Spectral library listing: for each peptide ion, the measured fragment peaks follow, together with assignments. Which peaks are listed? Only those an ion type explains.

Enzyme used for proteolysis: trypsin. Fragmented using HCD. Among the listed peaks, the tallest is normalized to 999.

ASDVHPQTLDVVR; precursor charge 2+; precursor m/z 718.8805
110.07: 371 [immonium H]
175.12: 74 [y1]
209.14: 17 [int(VH-28)]
226.12: 19 [int(PQ)]
235.12: 18 [int(HP)]
237.13: 46 [int(VH)]
256.09: 50 [b3-18]
274.10: 96 [b3]
327.17: 15 [int(PQT)]
345.18: 43 [a4]
352.16: 11 [int(DVH)]
373.17: 23 [b4]
373.26: 95 [y3]
464.23: 23 [int(HPQT)]
464.27: 54 [y8(2+)]
482.24: 142 [a5]
488.28: 14 [y4]
492.22: 15 [b5-18]
510.23: 132 [b5]
523.79: 78 [y9-18(2+)]
532.80: 88 [y9(2+)]
555.28: 24 [int(PQTLD)]
582.33: 21 [y10(2+)]
601.37: 14 [y5]
639.84: 12 [y11(2+)]
702.41: 49 [y6]
709.87: 21 [precursor-18(2+)]
813.45: 14 [y7-17]
830.47: 46 [y7]
909.52: 15 [y8-18]
910.50: 23 [y8-17]
927.53: 999 [y8]
1163.58: 10 [b11]
Certainty: 99%

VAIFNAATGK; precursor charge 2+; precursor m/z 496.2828
120.08: 184 [immonium F]
129.10: 89 [y1-18]
143.12: 704 [a2]
147.11: 66 [y1]
157.13: 159 [int(AI-28)]
158.09: 21 [int(NA-28)]
171.11: 618 [b2]
185.13: 44 [int(AI)]
186.09: 73 [int(NA)]
186.12: 21 [y2-18]
204.13: 171 [y2]
233.17: 200 [int(IF-28)]
234.12: 16 [int(FN-28)]
257.13: 63 [int(NAA)]
261.16: 75 [int(IF)]
262.12: 135 [int(FN)]
284.20: 91 [b3]
287.17: 43 [y3-18]
305.18: 374 [y3]
332.20: 22 [int(AIF)]
333.16: 134 [int(FNA)]
358.17: 38 [int(NAAT)]
358.21: 56 [y4-18]
375.20: 62 [int(IFN)]
376.22: 235 [y4]
404.19: 97 [int(FNAA)]
411.23: 30 [y8(2+)]
429.25: 31 [y5-18]
446.24: 57 [int(AIFN)]
447.26: 243 [y5]
543.29: 42 [y6-18]
544.27: 58 [y6-17]
561.30: 512 [y6]
690.36: 43 [y7-18]
691.34: 57 [y7-17]
708.37: 999 [y7]
803.44: 35 [y8-18]
821.45: 403 [y8]
892.49: 316 [y9]
Certainty: 99%

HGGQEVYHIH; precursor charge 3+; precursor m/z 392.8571
101.07: 54 [immonium Q]
102.05: 296 [immonium E]
110.07: 999 [immonium H]
136.08: 424 [immonium Y]
138.07: 26 [y1-18]
156.08: 361 [y1]
167.09: 28 [a2]
195.09: 165 [b2]
203.61: 64 [y3(2+)]
234.10: 49 [b3-18]
251.15: 185 [y2-18]
252.11: 132 [b3]
269.16: 249 [y2]
285.15: 64 [y4(2+)]
301.13: 384 [int(YH)]
352.17: 60 [a4]
363.14: 31 [b4-17]
380.17: 371 [b4]
400.20: 101 [int(VYH)]
406.22: 130 [y3]
414.21: 227 [int(YHI)]
481.22: 98 [a5]
491.20: 31 [b5-18]
492.18: 80 [b5-17]
509.21: 355 [b5]
569.28: 127 [y4]
580.28: 38 [a6]
608.28: 57 [b6]
771.34: 28 [b7]
Certainty: 99%

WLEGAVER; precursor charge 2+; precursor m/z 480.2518
102.06: 65 [immonium E]
112.09: 33 [immonium R-17]
158.09: 45 [y1-17]
159.09: 602 [immonium W]
175.12: 315 [y1]
258.11: 50 [int(EGA)]
272.18: 551 [a2]
287.14: 72 [y2-17]
300.17: 82 [b2]
304.16: 48 [y2]
357.18: 37 [int(EGAV)]
386.20: 34 [y3-17]
403.23: 55 [y3]
471.74: 37 [precursor-17(2+)]
474.27: 48 [y4]
531.29: 483 [y5]
642.32: 205 [y6-18]
660.33: 999 [y6]
773.42: 572 [y7]
Certainty: 99%